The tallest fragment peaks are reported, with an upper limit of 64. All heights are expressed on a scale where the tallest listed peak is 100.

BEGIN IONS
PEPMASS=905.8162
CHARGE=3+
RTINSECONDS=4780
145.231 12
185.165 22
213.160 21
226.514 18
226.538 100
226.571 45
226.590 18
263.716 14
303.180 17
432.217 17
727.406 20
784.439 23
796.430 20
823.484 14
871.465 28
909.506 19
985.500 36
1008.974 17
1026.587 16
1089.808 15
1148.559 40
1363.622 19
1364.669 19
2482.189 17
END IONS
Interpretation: VIVQESGTLVVNISQYNSGPVVEGAR (90%)
Modifications: none; Calculated mass: 2714.4239 Da; Precursor error: +1.1 ppm; Explained intensity: 48%; Protein match: Ig-like domain-containing protein (SAMN02745226_01889, A0A1M7TDV6); Protein positions: 198-223; Organism: Fervidobacterium gondwanense; Measured neutral mass: 2714.427 Da; Order not fixed by the main ion series: V1-I2, V3-V10, V11-Q15, P20-V22, G24-R26
Peaks accounted for: 185.165: a2 | 213.160: b2 | 303.180: y3 | 432.217: y4 | 727.406: y7 | 784.439: y8 | 796.430: b8-H2O | 871.465: y9 | 909.506: b9-H2O | 985.500: y10 | 1026.587: b10 | 1148.559: y11

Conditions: The sample comes from Fervidobacterium gondwanense DSM 13020. Conditions of this sample: strain: DSM 13020; genome: CP126501. Proteolysis was carried out with trypsin. Analysis was carried out on Orbitrap Exploris 480.